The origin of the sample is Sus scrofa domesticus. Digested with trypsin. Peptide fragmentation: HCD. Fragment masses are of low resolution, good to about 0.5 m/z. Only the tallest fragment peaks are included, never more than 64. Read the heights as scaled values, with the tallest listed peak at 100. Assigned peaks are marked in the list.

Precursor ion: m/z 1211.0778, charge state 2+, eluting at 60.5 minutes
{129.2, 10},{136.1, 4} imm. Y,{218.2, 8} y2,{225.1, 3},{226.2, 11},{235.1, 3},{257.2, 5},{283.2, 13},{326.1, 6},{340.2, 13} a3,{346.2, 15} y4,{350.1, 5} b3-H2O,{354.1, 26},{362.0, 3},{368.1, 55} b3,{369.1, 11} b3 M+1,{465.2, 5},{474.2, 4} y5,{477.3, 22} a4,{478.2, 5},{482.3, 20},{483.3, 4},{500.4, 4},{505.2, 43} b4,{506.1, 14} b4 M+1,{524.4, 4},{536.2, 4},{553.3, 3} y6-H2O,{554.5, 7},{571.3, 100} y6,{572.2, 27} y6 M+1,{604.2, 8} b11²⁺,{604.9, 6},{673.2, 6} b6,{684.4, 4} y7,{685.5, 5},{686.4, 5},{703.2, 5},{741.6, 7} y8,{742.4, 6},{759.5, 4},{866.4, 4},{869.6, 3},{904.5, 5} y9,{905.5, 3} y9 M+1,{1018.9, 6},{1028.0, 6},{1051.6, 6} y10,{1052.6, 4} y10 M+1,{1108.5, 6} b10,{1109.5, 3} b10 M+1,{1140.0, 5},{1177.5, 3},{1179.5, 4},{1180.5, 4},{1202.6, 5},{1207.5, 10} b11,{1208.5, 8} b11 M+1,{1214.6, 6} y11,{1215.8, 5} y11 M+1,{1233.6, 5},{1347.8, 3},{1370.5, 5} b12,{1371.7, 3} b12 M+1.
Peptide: [+27.9949]-DSHHPASSFNVYFYGIPQGAKA
Probability: 85%
Modified residues: formylation on the N-terminus
Chemical formula: C111H153N29O33
Monoisotopic mass: 2420.1186 Da
Matched intensity: 66%
Precursor neutral mass: 2420.141 Da